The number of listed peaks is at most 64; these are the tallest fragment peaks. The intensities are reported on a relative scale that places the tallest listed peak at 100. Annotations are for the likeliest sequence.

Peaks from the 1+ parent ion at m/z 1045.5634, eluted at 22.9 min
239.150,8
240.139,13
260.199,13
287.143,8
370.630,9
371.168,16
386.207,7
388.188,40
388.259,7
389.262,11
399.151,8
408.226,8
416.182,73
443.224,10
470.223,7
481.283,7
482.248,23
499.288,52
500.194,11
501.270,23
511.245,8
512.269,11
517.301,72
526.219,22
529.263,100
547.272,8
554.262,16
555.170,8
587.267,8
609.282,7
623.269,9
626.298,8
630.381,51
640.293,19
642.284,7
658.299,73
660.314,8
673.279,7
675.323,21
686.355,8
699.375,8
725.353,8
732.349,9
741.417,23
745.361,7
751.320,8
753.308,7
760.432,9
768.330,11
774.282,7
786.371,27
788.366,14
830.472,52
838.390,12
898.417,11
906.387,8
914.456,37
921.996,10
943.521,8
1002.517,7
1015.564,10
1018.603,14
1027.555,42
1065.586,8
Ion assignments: 260.199 = y2 +KI, 388.259 = y3 +Q, 517.301 = y4 +E, 630.381 = y5 +I, 830.472 = y7 +AE, 287.143 = b3 +SQA, 416.182 = b4 +E, 529.263 = b5 +I, 658.299 = b6 +E, 786.371 = b7 +Q, 914.456 = b8 +K, 499.288 = y4-H2O, 741.417 = y6-H2O, 399.151 = b4-NH3, 511.245 = b5-H2O, 640.293 = b6-H2O, 388.188 = a4, 501.270 = a5, 1027.555 = prec-H2O, 386.207 = int EQK, 443.224 = int AEIE
Interpretation: SQAEIEQKI (confidence 0.99)
Explained intensity: 63% | Bond coverage: 7 of 8 | Species: Homo sapiens | Order taken from the database: S1-Q2

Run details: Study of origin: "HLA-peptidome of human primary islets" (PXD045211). Sampled organism(s): Homo sapiens. Sample conditions: material: pancreatic islets; clinical group: non-diabetic donor; treatment: none (untreated); extract: HLA class I-bound peptides (W6/32 immunoprecipitation). No protease step here; the peptides were measured undigested. These spectra were measured on timsTOF SCP.